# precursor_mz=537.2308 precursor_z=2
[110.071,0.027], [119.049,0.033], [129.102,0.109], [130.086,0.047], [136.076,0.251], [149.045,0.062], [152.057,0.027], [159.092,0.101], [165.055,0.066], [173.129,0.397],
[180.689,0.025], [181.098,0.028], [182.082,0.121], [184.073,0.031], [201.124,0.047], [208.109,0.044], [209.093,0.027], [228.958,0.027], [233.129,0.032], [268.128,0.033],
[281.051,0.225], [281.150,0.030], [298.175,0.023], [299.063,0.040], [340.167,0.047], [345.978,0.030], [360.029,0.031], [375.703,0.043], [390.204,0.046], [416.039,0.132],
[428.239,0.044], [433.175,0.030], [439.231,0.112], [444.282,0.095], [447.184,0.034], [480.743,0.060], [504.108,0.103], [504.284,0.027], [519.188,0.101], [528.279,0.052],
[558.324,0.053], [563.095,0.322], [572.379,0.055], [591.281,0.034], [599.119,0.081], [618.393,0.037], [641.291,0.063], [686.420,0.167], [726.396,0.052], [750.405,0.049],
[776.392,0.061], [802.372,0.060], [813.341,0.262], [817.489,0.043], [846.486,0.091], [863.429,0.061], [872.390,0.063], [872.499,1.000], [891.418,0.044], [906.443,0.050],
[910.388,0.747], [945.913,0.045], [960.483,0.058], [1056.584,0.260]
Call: YPGDSDTRY
Est. probability: 0.99
Mods: none
Molecular formula: C46H64N12O18
Calculated monoisotopic mass: 1072.4462 Da
Bond coverage: 5 of 8
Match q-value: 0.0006
From protein: Immunoglobulin heavy variable 5-51 (IGHV5-51, A0A0C4DH38)
Measured neutral mass: 1072.447 Da
Order taken from the database: G3-D4, S5-D6, T7-R8
Annotation: Y immonium at 136.076, y1 at 182.082, a2 at 233.129, b4 at 433.175, y3 at 439.231, y8-NH3²⁺ at 447.184, y5 at 641.291, y7 at 813.341, y8 at 910.388

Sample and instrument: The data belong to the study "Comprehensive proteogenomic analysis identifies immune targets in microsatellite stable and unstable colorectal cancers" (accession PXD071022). The biological material was derived from Homo sapiens. Recorded for this sample: material: primary tumor tissue (sigmoid colon); clinical group: colon adenocarcinoma; extract: HLA class I peptides (W6/32 immunoprecipitation). Protease: none. The data come from Orbitrap Ascend.